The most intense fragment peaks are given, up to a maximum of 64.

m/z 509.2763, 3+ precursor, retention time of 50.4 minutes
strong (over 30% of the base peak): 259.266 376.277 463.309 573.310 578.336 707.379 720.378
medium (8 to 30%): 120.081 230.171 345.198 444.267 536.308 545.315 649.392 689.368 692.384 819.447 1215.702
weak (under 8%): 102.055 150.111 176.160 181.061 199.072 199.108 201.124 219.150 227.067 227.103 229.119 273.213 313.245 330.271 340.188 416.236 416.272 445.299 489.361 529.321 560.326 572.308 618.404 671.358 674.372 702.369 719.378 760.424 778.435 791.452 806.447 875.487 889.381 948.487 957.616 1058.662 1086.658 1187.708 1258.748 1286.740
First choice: (+229.16)-DVEFVEDSK(+229.16) (99%)
PTMs: a TMT 6/10/11-plex tag on the N-terminus and a TMT 6/10/11-plex tag on K9 | Precursor error: -0.4 ppm | Explained intensity: 75% | Bond coverage: 8 of 8 | From protein: Small ribosomal subunit protein uS8 (rpsH, P12879) | Order not fixed by the main ion series: none
Labelled peaks: 102.055 = E immonium; 120.081 = F immonium; 201.124 = int(VE-CO); 229.119 = int(VE); 230.171 = intact tag; 345.198 = b1; 376.277 = y1; 416.272 = a2; 444.267 = b2; 445.299 = y2-H2O; 463.309 = y2; 545.315 = a3; 560.326 = y3-H2O; 573.310 = b3; 578.336 = y3; 689.368 = y4-H2O; 692.384 = a4; 702.369 = b4-H2O; 707.379 = y4; 720.378 = b4; 791.452 = a5; 806.447 = y5; 819.447 = b5; 948.487 = b6

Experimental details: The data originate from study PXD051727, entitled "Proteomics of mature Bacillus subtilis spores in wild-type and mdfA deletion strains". The sample analysed here came from Bacillus subtilis PY79. Sample details: strain: PY79; material: mature spores; extract: high pH reversed-phase peptide fraction; fraction: 1. Enzyme used for proteolysis: trypsin. Measurements were performed with Orbitrap Fusion as the instrument.